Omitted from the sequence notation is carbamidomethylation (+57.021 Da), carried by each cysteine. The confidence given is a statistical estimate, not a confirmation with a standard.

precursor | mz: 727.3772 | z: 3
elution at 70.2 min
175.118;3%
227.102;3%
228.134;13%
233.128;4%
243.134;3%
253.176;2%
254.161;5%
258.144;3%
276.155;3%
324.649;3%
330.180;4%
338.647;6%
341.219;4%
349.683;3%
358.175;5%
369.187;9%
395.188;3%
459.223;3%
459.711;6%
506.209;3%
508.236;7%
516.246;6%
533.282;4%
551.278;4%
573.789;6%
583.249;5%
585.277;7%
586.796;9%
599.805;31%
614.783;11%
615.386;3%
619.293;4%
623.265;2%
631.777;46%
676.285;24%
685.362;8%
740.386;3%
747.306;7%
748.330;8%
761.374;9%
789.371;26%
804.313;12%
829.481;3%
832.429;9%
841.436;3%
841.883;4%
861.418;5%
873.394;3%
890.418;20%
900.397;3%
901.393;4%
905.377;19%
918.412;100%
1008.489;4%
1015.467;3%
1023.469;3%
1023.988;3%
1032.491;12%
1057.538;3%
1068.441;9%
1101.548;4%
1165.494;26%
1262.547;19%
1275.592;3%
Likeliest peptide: VRTDVNFPAGFM(+15.99)DVVQIQK
Posterior probability: 0.90
Other possibilities: none in contention
Matched intensity: 6%
Backbone bonds with an ion: 5 of 18
Protein match: 40S ribosomal protein S4 (Esi_0162_0045, D7FLZ5)
Position in protein: 76-94
Precursor neutral mass: 2179.110 Da
Annotation: 258.144 -> y2-17 | 615.386 -> y5 | 685.362 -> b6 | 829.481 -> y7 | 832.429 -> b7 | 1008.489 -> b18-18^2 | 1057.538 -> b10
Another precursor seems to contribute: LNIASPGTGSQM(+15.99)FIEIDDEK [z=3] - 228.134 -> b2 | 276.155 -> y2 | 341.219 -> b3 | 506.209 -> y4 | 619.293 -> y5 | 861.418 -> y7

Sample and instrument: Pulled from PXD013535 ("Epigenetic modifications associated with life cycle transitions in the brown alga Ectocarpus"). The sample was taken from Ectocarpus siliculosus. Sample details: strain: Ec32; material: histones from isolated nuclei; extract: acid-extracted histones, SDS-PAGE gel band, protease digest. The protein sample was treated with trypsin for digestion. Spectra from Q Exactive HF-X, fragmentation method HCD.